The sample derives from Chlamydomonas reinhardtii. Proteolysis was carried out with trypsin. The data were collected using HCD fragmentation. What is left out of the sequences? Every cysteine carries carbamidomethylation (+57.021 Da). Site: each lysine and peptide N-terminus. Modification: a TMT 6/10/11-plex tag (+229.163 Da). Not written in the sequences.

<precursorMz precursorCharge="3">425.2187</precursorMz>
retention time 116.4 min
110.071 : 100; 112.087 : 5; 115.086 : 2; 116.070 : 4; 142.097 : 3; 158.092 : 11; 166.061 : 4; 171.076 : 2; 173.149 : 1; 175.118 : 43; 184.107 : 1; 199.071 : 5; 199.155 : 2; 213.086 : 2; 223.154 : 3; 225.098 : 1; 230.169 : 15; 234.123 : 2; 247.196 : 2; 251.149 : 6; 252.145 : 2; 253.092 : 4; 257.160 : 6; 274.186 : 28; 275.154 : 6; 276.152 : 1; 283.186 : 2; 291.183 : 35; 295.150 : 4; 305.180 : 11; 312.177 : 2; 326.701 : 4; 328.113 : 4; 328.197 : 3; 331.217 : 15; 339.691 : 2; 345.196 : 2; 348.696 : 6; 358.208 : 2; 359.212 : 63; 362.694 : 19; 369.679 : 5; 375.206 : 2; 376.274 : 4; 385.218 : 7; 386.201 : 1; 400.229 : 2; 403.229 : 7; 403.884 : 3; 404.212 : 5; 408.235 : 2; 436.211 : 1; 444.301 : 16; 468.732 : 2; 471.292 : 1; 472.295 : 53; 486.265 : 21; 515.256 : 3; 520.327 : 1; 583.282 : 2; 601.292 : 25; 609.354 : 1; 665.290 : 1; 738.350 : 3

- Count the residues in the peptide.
  Peptide length = 8 residues.

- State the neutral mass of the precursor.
  It is 1272.634 Da, since (m/z − 1.00728) × 3 gives that value.

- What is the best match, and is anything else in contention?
  ELHDM(+15.99)EVR, 0.99

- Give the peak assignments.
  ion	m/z
y1	175.118
y2	274.186
y3	403.229
y5	665.290
b1	359.212
b2	472.295
b3	609.354
b3++	305.180
b4++	362.694
b5++	436.211
y1-NH3	158.092
y2-NH3	257.160
y3-H2O	385.218
y3-NH3	386.201
y4-CH4SO	486.265
y5-CH4SO	601.292
y6-CH4SO	738.350
a1	331.217
a2	444.301
p-CH4SO+++	403.884
internal LH-CO	223.154
internal HD-CO	225.098
internal LH	251.149
internal HD	253.092
H immonium	110.071
R-NH3 immonium	112.087
cleaved tag	230.169